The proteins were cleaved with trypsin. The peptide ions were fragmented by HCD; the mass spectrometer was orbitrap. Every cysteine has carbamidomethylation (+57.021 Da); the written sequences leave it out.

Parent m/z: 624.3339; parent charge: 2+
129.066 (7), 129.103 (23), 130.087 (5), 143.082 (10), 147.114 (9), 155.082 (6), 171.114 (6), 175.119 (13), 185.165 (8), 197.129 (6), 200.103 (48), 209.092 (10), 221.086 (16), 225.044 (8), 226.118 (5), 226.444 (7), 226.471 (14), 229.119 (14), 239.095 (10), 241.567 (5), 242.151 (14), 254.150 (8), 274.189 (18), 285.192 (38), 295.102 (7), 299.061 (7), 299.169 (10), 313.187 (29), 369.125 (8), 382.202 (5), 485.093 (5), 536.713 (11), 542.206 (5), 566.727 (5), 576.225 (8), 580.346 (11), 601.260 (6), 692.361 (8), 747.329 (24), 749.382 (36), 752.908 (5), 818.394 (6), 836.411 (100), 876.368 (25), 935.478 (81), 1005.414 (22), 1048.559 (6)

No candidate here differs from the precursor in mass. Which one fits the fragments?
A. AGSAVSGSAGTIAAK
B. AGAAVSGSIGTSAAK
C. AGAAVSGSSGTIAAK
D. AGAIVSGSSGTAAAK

Pick D, AGAIVSGSSGTAAAK. Number of matched b and y ions: 2 for A, 4 for B, 4 for C and 9 for D.

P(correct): 0.99
Fragment ions:
836.411: y10
935.478: y11
200.103: b3
285.192: a4
749.382: y9
313.187: b4
129.103: y1-18
242.151: internal GAI
143.082: internal AA
147.114: y1
692.361: y8
129.066: b2
1048.559: y12
818.394: y10-18
130.087: y1-17